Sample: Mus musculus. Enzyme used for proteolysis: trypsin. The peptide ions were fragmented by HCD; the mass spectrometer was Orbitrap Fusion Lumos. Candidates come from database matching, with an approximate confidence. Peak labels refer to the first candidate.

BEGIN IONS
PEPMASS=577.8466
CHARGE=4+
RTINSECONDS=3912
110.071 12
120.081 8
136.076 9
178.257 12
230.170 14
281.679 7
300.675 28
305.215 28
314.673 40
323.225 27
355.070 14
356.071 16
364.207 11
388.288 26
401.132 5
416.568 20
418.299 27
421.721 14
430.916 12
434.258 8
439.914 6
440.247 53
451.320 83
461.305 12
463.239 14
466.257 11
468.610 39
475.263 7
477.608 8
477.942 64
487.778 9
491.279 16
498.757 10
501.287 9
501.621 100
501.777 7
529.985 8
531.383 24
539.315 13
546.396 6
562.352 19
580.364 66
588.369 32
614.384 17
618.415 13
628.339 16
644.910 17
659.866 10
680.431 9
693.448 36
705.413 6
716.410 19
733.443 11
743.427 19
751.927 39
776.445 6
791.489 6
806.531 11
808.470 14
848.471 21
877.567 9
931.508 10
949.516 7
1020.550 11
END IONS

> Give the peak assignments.
451.320 is y1; 614.384 is y2; 743.427 is y3; 588.369 is y4++; 644.910 is y5++; 680.431 is y6++; 418.299 is b1; 531.383 is b2; 618.415 is b3; 733.443 is b4; 848.471 is b5; 949.516 is b6; 1020.550 is b7; 931.508 is b6-H2O; 136.076 is immonium Y; 305.215 is intact tag

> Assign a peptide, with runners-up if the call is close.
[+304.2071]-ILSDDTALK[+304.2071]EYK[+304.2071], probability 0.99

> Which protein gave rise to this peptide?
UV excision repair protein RAD23 homolog B (Rad23b, P54728), residues 52 to 63.

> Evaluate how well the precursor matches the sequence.
Taking 577.8450 as the calculated m/z, the error equals +2.8 ppm.

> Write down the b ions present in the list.
b1, b2, b3, b4, b5, b6 and b7.

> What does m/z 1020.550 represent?
For m/z 1020.550, the assignment is b7: the first 7 residues (ILSDDTA), charge 1+.